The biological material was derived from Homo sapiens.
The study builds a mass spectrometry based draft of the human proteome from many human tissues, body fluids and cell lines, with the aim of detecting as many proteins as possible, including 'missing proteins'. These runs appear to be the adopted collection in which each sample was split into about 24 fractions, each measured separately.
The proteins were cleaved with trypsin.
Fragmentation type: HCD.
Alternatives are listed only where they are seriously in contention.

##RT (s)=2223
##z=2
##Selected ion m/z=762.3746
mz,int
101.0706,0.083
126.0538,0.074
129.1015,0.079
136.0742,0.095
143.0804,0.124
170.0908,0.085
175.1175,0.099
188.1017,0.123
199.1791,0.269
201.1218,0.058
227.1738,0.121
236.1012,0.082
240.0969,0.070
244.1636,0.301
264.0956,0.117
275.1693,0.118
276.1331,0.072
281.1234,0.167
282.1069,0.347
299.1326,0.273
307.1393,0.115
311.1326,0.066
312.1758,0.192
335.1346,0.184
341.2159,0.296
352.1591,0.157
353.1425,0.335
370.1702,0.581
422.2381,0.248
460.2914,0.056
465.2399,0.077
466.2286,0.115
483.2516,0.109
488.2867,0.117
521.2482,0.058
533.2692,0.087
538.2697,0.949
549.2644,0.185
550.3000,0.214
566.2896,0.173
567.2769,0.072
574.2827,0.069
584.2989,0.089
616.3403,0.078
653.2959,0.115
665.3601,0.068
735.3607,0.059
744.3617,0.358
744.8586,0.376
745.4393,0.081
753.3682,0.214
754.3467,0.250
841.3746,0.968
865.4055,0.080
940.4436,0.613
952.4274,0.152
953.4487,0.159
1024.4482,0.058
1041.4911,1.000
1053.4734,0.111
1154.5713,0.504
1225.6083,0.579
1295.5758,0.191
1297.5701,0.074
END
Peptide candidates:
  [+42.0106]-QQALTVSTDPEHR: 99%
Chemical formula: C63H102N20O24
Calculated monoisotopic mass: 1522.7376 Da
Mass error: -1.9 ppm
Matched intensity: 63%
Species: Homo sapiens
Precursor neutral mass: 1522.735 Da
Order not fixed by the main ion series: Q1-Q2, P10-E11
Peak annotations: {"175.1175": "y1", "312.1758": "y2", "538.2697": "y4", "653.2959": "y5", "754.3467": "y6", "841.3746": "y7", "940.4436": "y8", "1041.4911": "y9", "521.2482": "y9(2+)", "1154.5713": "y10", "1225.6083": "y11", "299.1326": "b2", "370.1702": "b3", "483.2516": "b4", "584.2989": "b5", "281.1234": "b2-H2O", "282.1069": "b2-NH3", "352.1591": "b3-H2O", "353.1425": "b3-NH3", "465.2399": "b4-H2O", "466.2286": "b4-NH3", "566.2896": "b5-H2O", "567.2769": "b5-NH3", "665.3601": "b6-H2O", "143.0804": "a1", "753.3682": "precursor-H2O(2+)", "201.1218": "internal-TV", "101.0706": "imm. Q"}